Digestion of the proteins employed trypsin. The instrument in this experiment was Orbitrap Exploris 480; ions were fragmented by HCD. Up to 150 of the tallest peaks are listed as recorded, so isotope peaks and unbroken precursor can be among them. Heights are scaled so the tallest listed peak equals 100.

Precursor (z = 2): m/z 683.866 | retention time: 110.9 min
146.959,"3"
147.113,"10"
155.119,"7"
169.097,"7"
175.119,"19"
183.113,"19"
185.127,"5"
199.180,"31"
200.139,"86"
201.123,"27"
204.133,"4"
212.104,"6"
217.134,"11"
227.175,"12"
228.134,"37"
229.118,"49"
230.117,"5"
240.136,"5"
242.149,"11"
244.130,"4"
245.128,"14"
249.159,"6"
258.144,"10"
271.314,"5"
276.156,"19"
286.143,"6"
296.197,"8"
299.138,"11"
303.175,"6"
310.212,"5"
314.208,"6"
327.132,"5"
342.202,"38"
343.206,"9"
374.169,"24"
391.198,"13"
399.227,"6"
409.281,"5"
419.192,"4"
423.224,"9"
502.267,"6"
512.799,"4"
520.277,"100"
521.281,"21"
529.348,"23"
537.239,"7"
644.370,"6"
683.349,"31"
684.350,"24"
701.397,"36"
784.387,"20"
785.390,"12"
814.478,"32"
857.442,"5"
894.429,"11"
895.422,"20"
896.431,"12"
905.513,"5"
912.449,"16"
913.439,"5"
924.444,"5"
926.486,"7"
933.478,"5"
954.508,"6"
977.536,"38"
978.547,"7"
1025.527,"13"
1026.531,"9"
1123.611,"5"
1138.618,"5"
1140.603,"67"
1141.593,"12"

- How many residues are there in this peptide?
  Residue count: 11.

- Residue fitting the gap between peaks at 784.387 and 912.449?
  A difference of 128.062 is observed; it matches glutamine (Q), residue mass 128.059.

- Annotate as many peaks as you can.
  147.113: y1 | 201.123: a2 | 229.118: b2 | 258.144: y2-H2O | 276.156: y2 | 314.208: a3 | 342.202: b3 | 343.206: b3 13C | 374.169: internal-PFE | 423.224: y3 | 502.267: y4-H2O | 520.277: y4 | 521.281: y4 13C | 784.387: y6 | 785.390: y6 13C | 894.429: y7-H2O | 895.422: y7-NH3 | 896.431: y7-NH3 13C | 912.449: y7 | 926.486: b8-H2O | 1025.527: y8 | 1026.531: y8 13C | 1138.618: y9

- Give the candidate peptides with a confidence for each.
  LDLLQTYPFEK
Confidence in the match: 99%

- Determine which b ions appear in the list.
  b2 and b3.

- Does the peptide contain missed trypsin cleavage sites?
  The peptide contains none.

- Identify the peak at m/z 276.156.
  The signal at m/z 276.156 is annotated y2: the last 2 residues (EK), charge 1+.